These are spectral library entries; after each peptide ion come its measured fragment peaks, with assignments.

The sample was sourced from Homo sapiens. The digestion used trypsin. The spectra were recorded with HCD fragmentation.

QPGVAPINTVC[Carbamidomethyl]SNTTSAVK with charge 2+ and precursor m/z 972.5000
136.076 35
147.112 20 [y1]
155.080 14 [PG internal]
172.108 8
175.118 18
183.076 5
183.149 17
200.102 18
208.107 15 [b2-H2O]
215.138 6
226.118 8 [b2]
228.134 5 [IN internal]
246.179 5 [y2]
257.124 8
275.209 5
283.139 14 [b3]
301.151 5
325.185 23 [PIN internal]
337.187 68
364.197 14 [b4-H2O]
365.182 78 [b4-NH3]
370.207 5
384.153 5
426.237 5
435.235 25 [b5-H2O]
436.217 37 [b5-NH3]
453.243 13 [b5]
504.207 18
523.319 7
731.662 7
746.367 5 [y14++]
746.868 6 [y14++ 13C]
797.436 14
819.368 5
892.401 6
906.406 15
908.417 61
943.467 7
954.471 19
955.456 5
959.519 7 [b10-H2O]
963.494 48 [prec-H2O++]
967.454 29 [y9]
968.442 5
1066.508 15 [y10]
1070.466 5
1167.576 29 [y11]
1281.611 34 [y12]
1282.597 20
1303.672 8
1307.581 5
1395.661 7
1403.736 7
1473.739 17 [y14-H2O]
1474.729 19 [y14-NH3]
1481.809 5
1485.665 5
1491.748 100 [y14]
1562.772 24 [y15]
1573.825 6
1686.880 5
1719.872 6
1782.823 6
1783.814 7
Estimated probability: 0.99

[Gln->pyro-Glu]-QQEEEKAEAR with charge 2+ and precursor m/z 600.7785
102.055 19 [immonium E]
109.538 3
112.087 6 [immonium R-NH3]
128.070 7
129.066 19
129.102 46
147.113 8
157.097 19
171.113 3
175.119 31 [y1]
185.092 16
195.077 5
212.103 8 [a2]
221.207 4
226.119 5
226.155 5
234.145 7
240.098 61 [b2]
240.134 6
241.082 15 [EE-H2O internal]
244.954 4
246.156 100 [y2]
255.145 5
259.092 31 [EE internal]
313.186 8
341.180 5
348.186 3
352.115 8 [b3-NH3]
352.193 6 [y6++]
363.790 4
369.140 29 [b3]
370.135 4
375.198 24 [y3]
381.800 6
388.134 5 [EEE internal]
407.706 23 [y7-H2O++]
410.203 4
416.710 5 [y7++]
421.204 4
428.213 23
435.271 3
446.236 64 [y4]
463.340 5
472.227 6 [y8-H2O++]
481.158 7 [b4-NH3]
481.735 4
494.209 4
498.183 14 [b4]
508.771 8
557.300 20 [y5-NH3]
557.788 5
574.328 48 [y5]
591.773 23 [prec-H2O++]
703.375 39 [y6]
704.366 15
773.416 38
826.351 7 [b7]
832.417 24 [y7]
888.435 15
937.365 4
955.388 22 [b8]
956.378 5
961.456 7 [y8]
1054.484 4
Estimated probability: 0.99

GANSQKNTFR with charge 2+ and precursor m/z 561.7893
101.072 41 [a2]
110.072 12
115.087 7
116.803 6
120.081 7 [immonium F]
129.067 45 [b2]
129.103 25
134.046 6
147.113 7
155.094 6
157.061 9
157.134 11
158.093 12 [y1-NH3]
171.149 5
175.120 71 [y1]
185.092 5
185.129 9
186.087 8 [AN internal]
202.082 7 [NS internal]
216.099 20 [SQ internal]
221.344 6
226.084 7 [b3-NH3]
240.135 8
243.110 21 [b3]
243.928 7
285.121 10
312.130 11 [b4-H2O]
322.188 20 [y2]
330.140 35 [b4]
347.169 8
388.212 7 [y6-H2O++]
388.709 7 [y6-NH3++]
414.213 10
423.233 29 [y3]
432.224 6 [y7-NH3++]
440.736 40 [y7++]
458.205 6 [b5]
472.226 8
480.237 9
480.733 13
488.753 22 [y8-H2O++]
489.245 35 [y8-NH3++]
497.757 65 [y8++]
497.824 7
502.273 42
518.273 10
521.760 7
529.276 11
533.278 20 [y9++]
535.756 8
537.280 100 [y4]
539.274 6
544.268 33
552.781 28 [prec-H2O++]
553.276 76 [prec-NH3++]
665.376 85 [y5]
775.417 7 [y6-H2O]
776.407 8 [y6-NH3]
793.430 33 [y6]
863.445 21 [y7-NH3]
880.466 64 [y7]
883.358 7
957.754 9
994.509 12 [y8]
Estimated probability: 0.99

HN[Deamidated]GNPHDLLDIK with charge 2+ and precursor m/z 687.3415
110.071 91 [immonium H]
129.102 51 [y1-H2O]
130.086 29 [y1-NH3]
147.113 47 [y1]
156.077 35
175.119 6
181.108 6
201.123 13
235.082 7 [b2-H2O]
235.118 12 [PH internal]
242.185 7 [y2-H2O]
253.093 55 [b2]
260.196 100 [y2]
327.129 31
342.201 11 [DLL internal]
345.140 5
350.145 12 [PHD internal]
375.223 19 [y3]
378.147 20 [b7-H2O++]
387.151 32 [b7++]
406.146 27 [b4-H2O]
424.156 31 [b4]
434.688 5 [b8-H2O++]
435.613 5
440.214 12
443.696 28 [b8++]
488.306 12 [y4]
500.234 19 [b9++]
504.184 5 [b5-NH3]
511.248 5
521.208 13 [b5]
548.744 40 [b10-H2O++]
557.749 91 [b10++]
561.309 5 [y10++]
576.312 5 [PHDLL internal]
601.391 31 [y5]
618.817 5 [y11++]
624.345 12
636.241 6
640.260 5 [b6-H2O]
658.268 6 [b6]
678.339 23 [prec-H2O++]
678.836 24 [prec-NH3++]
691.339 42 [PHDLLD internal]
716.414 12 [y6]
749.317 6
755.290 13 [b7-H2O]
756.281 6
773.303 22 [b7]
853.483 5 [y7]
862.402 31
868.369 12 [b8-H2O]
950.526 30 [y8]
975.489 5
977.430 29
981.453 11 [b9-H2O]
999.477 9 [b9]
1091.509 5
1096.485 28 [b10-H2O]
1114.487 39 [b10]
1121.588 31 [y10]
1173.609 5
1236.631 21 [y11]
1237.606 5
Estimated probability: 0.99

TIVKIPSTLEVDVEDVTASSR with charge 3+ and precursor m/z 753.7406
101.071 52
102.055 38 [immonium E]
110.072 34
120.081 66
129.102 60
130.086 15
133.043 11
136.076 43
143.118 25
147.113 23
158.092 11 [y1-NH3]
169.097 9
171.113 12
173.129 22
175.119 28 [y1]
178.053 10
183.113 12
183.149 20
187.108 47
187.144 100 [a2]
197.129 9 [b2-H2O]
199.071 9
201.123 23
210.026 9
211.144 10
215.104 24
215.139 63 [b2]
228.134 9
228.171 16
229.118 10
235.108 24
237.123 73
243.134 19
259.092 9
260.105 9
265.117 11
286.140 16 [PST internal]
314.208 10 [b3]
343.161 9
344.145 10 [EVD internal]
349.182 12 [y3]
420.220 19 [y4]
464.221 9
521.268 34 [y5]
528.263 14 [PSTLE internal]
555.387 34 [b5]
580.300 9
601.272 16
620.337 36 [y6]
735.364 52 [y7]
742.363 10
748.341 17
822.504 10 [b8-H2O]
840.525 19 [b8]
864.406 69 [y8]
868.516 13
953.602 10 [b9]
958.485 25
963.476 26 [y9]
1078.500 39 [y10]
1082.634 25
1159.591 19
1160.573 12
1201.599 10
Estimated probability: 0.99